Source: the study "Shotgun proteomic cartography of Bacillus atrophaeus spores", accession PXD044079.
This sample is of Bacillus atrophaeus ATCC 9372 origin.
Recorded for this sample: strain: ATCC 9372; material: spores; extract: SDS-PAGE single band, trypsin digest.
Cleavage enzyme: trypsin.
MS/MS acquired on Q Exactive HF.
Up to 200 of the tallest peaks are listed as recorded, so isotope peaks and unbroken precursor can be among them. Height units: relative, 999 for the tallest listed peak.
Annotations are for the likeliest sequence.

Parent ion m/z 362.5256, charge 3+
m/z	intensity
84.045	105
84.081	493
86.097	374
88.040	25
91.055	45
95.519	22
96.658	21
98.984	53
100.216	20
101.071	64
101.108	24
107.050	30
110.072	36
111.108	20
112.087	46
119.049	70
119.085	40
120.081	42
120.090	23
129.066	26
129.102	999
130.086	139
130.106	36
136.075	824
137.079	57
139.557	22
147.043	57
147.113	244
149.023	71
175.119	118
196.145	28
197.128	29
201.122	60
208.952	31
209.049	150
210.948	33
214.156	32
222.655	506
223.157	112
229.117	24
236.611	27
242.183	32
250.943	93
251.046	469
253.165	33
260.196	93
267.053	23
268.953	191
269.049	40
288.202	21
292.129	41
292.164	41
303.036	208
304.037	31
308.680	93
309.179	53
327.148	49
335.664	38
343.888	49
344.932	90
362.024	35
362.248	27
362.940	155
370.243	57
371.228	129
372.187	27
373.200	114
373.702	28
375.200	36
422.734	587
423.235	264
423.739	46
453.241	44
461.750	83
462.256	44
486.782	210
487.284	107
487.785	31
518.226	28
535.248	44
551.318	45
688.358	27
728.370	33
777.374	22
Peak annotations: 147.113 y1 +K, 260.196 y2 +I, 551.318 y4 +YQ, 461.750 y7++ +KQD, 292.164 b2 +YK, 535.248 b4 +QD, 129.102 y1-H2O, 130.086 y1-NH3, 242.183 y2-H2O, 370.243 y3-H2O, 371.228 y3-NH3, 777.374 y6-NH3, 453.241 y7-NH3++, 518.226 b4-NH3, 372.187 int KQD, 84.045 Q-NH3 immonium, 84.081 K-NH3 immonium, 86.097 L/I immonium, 88.040 D immonium, 101.071 Q immonium, 101.108 K immonium, 136.075 Y immonium, 130.106 y1-H2O isotope, 137.079 Y immonium isotope, 462.256 y7++ isotope
Proposed sequence: YKQDYQIK, high
Chemical formula: C50H76N12O15 | Monoisotopic mass: 1084.5553 Da | Intensity explained: 45% | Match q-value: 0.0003 | From protein: Probable glycine dehydrogenase (decarboxylating) subunit 1 (gcvPA, A0ABN3ZAU8) | Protein positions: 38-45 | Organism: Bacillus atrophaeus | Observed mass: 1084.555 Da | Residues the ladder does not order: Q3-D4, Y5-Q6